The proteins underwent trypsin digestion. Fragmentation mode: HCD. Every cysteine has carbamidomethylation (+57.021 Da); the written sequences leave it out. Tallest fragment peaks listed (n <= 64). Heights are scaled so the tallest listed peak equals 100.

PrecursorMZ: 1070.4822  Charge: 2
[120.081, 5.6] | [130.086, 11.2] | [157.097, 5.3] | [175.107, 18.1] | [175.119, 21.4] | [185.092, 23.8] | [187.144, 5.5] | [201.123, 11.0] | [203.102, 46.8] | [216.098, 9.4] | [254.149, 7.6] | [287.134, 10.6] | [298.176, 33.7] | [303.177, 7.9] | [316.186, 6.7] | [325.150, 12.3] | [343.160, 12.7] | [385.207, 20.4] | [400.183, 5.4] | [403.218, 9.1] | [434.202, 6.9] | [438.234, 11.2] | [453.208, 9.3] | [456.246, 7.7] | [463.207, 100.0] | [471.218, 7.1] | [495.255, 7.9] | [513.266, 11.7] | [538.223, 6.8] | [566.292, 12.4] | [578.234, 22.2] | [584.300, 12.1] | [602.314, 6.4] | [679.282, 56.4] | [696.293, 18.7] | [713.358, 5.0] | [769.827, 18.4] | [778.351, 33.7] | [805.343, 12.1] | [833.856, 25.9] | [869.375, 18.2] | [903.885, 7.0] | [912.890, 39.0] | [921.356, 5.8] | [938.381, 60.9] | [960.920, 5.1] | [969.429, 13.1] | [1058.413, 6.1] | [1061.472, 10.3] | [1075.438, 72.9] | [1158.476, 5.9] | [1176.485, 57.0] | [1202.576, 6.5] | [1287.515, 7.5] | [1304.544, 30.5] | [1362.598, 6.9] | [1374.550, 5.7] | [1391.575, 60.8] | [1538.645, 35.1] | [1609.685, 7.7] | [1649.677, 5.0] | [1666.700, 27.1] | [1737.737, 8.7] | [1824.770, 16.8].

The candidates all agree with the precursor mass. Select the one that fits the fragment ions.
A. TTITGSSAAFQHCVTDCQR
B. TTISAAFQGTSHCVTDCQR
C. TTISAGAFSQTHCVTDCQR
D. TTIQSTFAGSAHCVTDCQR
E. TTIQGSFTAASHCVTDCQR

Answer: C (TTISAGAFSQTHCVTDCQR). Looking at matched b and y ions, we get 17 for A, 20 for B, 29 for C, 17 for D and 16 for E.

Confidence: high
Fragment ions:
- 175.119: y1
- 303.177: y2
- 463.207: y3
- 578.234: y4
- 679.282: y5
- 778.351: y6
- 938.381: y7
- 1075.438: y8
- 1176.485: y9
- 1304.544: y10
- 1391.575: y11
- 696.293: y11^2
- 1538.645: y12
- 769.827: y12^2
- 1609.685: y13
- 805.343: y13^2
- 1666.700: y14
- 833.856: y14^2
- 1737.737: y15
- 869.375: y15^2
- 1824.770: y16
- 912.890: y16^2
- 969.429: y17^2
- 203.102: b2
- 316.186: b3
- 403.218: b4
- 602.314: b7
- 1202.576: b12
- 1362.598: b13
- 921.356: y7-NH3
- 1058.413: y8-NH3
- 1158.476: y9-H2O
- 1287.515: y10-NH3
- 1374.550: y11-NH3
- 1649.677: y14-NH3
- 903.885: y16-H2O^2
- 960.920: y17-NH3^2
- 185.092: b2-H2O
- 298.176: b3-H2O
- 385.207: b4-H2O
- 456.246: b5-H2O
- 513.266: b6-H2O
- 584.300: b7-H2O
- 175.107: a2
- 1061.472: precursor-H2O^2
- 201.123: int(IS)
- 216.098: int(SQ)
- 287.134: int(SAGA)
- 434.202: int(AFSQ)
- 120.081: imm F